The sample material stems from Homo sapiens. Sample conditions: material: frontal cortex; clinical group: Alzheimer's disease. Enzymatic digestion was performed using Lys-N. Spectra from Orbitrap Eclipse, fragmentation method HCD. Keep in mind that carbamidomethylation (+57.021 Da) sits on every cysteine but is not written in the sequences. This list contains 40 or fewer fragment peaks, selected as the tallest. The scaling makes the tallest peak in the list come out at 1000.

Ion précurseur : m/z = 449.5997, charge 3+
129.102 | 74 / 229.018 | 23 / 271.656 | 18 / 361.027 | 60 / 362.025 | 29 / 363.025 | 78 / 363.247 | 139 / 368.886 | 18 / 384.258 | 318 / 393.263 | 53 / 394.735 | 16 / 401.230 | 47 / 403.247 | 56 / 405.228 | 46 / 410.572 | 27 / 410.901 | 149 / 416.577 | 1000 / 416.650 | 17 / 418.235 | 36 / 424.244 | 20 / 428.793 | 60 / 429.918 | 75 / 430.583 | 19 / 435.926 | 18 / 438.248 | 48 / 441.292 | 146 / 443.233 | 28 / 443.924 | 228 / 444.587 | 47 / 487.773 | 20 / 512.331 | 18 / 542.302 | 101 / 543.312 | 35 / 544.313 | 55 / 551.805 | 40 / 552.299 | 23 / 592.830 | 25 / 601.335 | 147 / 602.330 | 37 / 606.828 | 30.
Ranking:
* KNIRHRPGGGRV, probability 60%
Precursor neutral mass: 1345.777 Da
Annotated peaks: 271.656 is y6++; 368.886 is y10+++; 394.735 is b6-NH3++; 403.247 is b6++; 418.235 is y8++; 443.924 is precursor-NH3+++; 487.773 is y9-NH3++; 512.331 is b4; 542.302 is y6; 544.313 is y10-NH3++; 601.335 is y11-NH3++